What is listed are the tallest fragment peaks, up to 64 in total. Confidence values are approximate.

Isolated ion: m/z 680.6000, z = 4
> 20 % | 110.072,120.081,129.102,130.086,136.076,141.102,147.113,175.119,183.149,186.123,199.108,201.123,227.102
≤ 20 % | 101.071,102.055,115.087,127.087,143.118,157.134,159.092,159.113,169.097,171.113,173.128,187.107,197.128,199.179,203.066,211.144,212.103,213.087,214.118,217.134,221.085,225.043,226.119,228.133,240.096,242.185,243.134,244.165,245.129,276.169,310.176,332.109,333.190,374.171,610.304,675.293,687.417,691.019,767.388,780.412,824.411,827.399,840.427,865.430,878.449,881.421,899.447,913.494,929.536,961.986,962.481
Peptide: NVPLPEFPEHPFQEEHLKQLYK
Confidence: 0.60
Neutral mass: 2718.371 Da
What each peak is: 101.071 Imm-Q; 102.055 Imm-E; 110.072 Imm-H; 120.081 Imm-F; 129.102 y1-H2O; 130.086 y1-NH3; 136.076 Imm-Y; 147.113 y1; 186.123 a2; 214.118 b2; 310.176 y2; 374.171 int PEF; 780.412 y12²⁺; 840.427 y13-NH3²⁺; 961.986 y15²⁺; 962.481 y15²⁺+i

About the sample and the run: Organism: Homo sapiens. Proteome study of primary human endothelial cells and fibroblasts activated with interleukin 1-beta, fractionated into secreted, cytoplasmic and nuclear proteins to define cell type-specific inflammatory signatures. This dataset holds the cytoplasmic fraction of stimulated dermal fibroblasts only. Experimental condition: material: primary fibroblasts; treatment: interleukin 1-beta; extract: cytoplasmic fraction; method: Q Exactive, data-dependent, label-free. Enzyme used for proteolysis: trypsin. MS/MS fragmentation: HCD.